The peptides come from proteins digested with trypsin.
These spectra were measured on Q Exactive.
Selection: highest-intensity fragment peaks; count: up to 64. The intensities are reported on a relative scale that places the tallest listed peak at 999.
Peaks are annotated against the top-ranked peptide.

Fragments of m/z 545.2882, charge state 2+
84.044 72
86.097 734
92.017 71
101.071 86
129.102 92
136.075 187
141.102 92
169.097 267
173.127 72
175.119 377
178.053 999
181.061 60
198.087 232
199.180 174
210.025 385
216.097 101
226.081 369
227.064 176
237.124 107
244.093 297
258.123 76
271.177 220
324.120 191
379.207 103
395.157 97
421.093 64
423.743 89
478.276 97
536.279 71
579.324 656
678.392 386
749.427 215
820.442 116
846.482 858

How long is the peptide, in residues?
Its length is 10 residues.

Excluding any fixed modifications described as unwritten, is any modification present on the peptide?
None to report.

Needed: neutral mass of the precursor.
Multiplying (m/z − 1.00728) by 2 gives a neutral mass of 1088.562 Da.

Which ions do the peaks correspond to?
84.044 = imm(Q-NH3); 101.071 = a1; 141.102 = int. PA-CO; 169.097 = int. PA; 175.119 = y1; 216.097 = a2; 226.081 = b2-H2O; 227.064 = b2-NH3; 244.093 = b2; 324.120 = b3-NH3; 379.207 = y3; 395.157 = b4-NH3; 423.743 = y8²⁺; 478.276 = y4; 536.279 = precursor-H2O²⁺; 579.324 = y5; 678.392 = y6; 749.427 = y7; 846.482 = y8

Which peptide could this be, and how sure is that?
QDPAVTVGFR (0.99)

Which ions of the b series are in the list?
b2.

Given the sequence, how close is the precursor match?
Computed m/z 545.2880, giving +0.4 ppm error.

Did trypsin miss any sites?
No missed cleavages.